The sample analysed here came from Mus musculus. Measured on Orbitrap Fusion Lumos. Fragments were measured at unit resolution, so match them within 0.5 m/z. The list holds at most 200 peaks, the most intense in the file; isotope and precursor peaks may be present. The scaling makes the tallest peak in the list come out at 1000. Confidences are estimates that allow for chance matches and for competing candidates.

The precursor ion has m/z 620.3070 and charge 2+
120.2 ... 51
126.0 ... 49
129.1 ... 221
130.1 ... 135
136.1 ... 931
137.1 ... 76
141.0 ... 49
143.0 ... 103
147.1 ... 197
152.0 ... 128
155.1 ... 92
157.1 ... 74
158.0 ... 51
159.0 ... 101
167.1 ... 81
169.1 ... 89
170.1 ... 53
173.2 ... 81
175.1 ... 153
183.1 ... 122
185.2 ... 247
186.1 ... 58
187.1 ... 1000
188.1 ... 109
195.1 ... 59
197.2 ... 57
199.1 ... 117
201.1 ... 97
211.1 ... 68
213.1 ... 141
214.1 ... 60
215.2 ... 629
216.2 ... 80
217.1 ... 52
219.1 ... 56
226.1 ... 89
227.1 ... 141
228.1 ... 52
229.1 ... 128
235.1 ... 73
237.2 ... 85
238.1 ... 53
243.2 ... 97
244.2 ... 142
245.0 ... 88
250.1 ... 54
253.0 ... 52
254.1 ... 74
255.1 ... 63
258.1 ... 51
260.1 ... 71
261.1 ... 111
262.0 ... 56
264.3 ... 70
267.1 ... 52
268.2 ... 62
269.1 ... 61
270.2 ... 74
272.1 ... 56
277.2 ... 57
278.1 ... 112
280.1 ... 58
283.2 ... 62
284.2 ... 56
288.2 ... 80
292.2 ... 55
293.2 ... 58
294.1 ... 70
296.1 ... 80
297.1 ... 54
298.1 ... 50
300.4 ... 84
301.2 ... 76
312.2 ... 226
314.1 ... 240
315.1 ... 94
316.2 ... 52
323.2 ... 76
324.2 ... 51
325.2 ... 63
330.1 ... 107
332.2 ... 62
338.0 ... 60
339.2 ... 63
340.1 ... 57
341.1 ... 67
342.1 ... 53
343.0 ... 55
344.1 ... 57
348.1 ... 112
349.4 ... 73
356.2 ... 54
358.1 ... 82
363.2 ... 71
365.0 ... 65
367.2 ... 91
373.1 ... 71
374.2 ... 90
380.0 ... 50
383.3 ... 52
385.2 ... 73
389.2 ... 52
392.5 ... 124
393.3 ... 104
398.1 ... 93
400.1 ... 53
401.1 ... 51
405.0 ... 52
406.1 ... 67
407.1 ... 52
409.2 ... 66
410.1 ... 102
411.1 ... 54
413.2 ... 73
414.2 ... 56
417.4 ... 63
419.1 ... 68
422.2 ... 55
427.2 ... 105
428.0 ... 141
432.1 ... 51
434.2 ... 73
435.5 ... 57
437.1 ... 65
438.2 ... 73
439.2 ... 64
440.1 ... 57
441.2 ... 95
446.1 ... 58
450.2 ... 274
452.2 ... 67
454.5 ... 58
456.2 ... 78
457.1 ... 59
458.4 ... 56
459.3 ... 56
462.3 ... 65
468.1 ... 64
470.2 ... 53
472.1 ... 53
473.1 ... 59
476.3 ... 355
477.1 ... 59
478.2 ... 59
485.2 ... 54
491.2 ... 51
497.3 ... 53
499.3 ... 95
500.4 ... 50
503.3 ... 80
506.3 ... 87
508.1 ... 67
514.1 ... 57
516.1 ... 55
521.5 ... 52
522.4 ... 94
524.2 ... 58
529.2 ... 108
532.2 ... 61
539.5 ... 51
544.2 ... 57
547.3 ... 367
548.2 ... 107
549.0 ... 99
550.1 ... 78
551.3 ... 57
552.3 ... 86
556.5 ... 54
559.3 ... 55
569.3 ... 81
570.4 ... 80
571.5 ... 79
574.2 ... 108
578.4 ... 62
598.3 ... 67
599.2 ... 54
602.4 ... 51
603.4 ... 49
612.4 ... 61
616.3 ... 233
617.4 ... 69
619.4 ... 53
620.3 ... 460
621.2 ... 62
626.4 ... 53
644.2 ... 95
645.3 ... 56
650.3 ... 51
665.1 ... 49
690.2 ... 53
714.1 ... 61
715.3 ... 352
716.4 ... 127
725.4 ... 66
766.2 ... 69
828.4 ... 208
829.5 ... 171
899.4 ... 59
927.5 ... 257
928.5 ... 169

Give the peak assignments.
y1 +K = 147.1 | y2 +M = 278.1 | y4 +GD = 450.2 | y5 +P = 547.3 | b2 +TL = 215.2 | b3 +V = 314.1 | b4 +L = 427.2 | y1-H2O = 129.1 | y2-NH3 = 261.1 | y5-H2O = 529.2 | y6-H3PO4 = 616.3 | y7-H3PO4 = 715.3 | y8-H3PO4 = 828.4 | y9-H3PO4 = 927.5 | a2 = 187.1 | y5 13C = 548.2 | y6-H3PO4 13C = 617.4 | y7-H3PO4 13C = 716.4 | y9-H3PO4 13C = 928.5

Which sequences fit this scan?
TLVLVS[+79.9663]PGDMK (confident)